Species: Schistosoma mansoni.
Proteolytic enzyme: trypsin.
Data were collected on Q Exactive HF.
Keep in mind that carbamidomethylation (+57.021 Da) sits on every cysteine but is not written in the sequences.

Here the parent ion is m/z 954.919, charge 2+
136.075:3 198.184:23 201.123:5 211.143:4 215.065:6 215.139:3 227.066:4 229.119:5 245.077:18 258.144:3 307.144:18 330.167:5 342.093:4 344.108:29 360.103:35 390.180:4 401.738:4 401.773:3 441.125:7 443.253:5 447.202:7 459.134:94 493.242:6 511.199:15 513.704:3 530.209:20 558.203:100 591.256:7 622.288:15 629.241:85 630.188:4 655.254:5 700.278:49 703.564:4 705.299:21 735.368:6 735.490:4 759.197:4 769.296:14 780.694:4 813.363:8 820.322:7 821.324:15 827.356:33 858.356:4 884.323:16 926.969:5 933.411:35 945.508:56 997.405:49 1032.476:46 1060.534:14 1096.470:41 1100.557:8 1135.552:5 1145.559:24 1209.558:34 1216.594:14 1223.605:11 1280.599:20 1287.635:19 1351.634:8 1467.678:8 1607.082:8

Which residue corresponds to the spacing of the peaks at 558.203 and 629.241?
The gap comes to 71.038. The residue that fits is alanine (A), residue mass 71.037.

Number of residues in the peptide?
Its length is 18 residues.

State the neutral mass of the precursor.
Result 1907.823 Da; calc: (m/z − 1.00728) × 2.

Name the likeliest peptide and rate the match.
(+42.01)-GDEDVAALVIDNGSGM(+15.99)CK
Estimated probability: 99%

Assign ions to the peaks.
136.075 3 n/a
198.184 23 n/a
201.123 5 n/a
211.143 4 n/a
215.065 6 b2
215.139 3 n/a
227.066 4 internal DE-18
229.119 5 n/a
245.077 18 internal DE
258.144 3 n/a
307.144 18 y2
330.167 5 n/a
342.093 4 internal DED-18
344.108 29 b3
360.103 35 internal DED
390.180 4 y3-64
401.738 4 n/a
401.773 3 n/a
441.125 7 b4-18
443.253 5 n/a
447.202 7 y4-64
459.134 94 b4
493.242 6 n/a
511.199 15 y4
513.704 3 n/a
530.209 20 a5
558.203 100 b5
591.256 7 y6-64
622.288 15 n/a
629.241 85 b6
630.188 4 n/a
655.254 5 y6
700.278 49 b7
703.564 4 n/a
705.299 21 y7-64
735.368 6 n/a
735.490 4 n/a
759.197 4 n/a
769.296 14 y7
780.694 4 n/a
813.363 8 b8
820.322 7 y8-64
821.324 15 n/a
827.356 33 n/a
858.356 4 n/a
884.323 16 y8
926.969 5 n/a
933.411 35 y9-64
945.508 56 n/a
997.405 49 y9
1032.476 46 y10-64
1060.534 14 n/a
1096.470 41 y10
1100.557 8 n/a
1135.552 5 n/a
1145.559 24 y11-64
1209.558 34 y11
1216.594 14 y12-64
1223.605 11 n/a
1280.599 20 y12
1287.635 19 y13-64
1351.634 8 y13
1467.678 8 n/a
1607.082 8 n/a
Likely also present: LDITNEYDPLIESMQK/2 at m/z 954.97, with b2 229.119, b4 443.253, y4 493.242, y5 622.288, y6 735.368, y8 945.508, y9 1060.534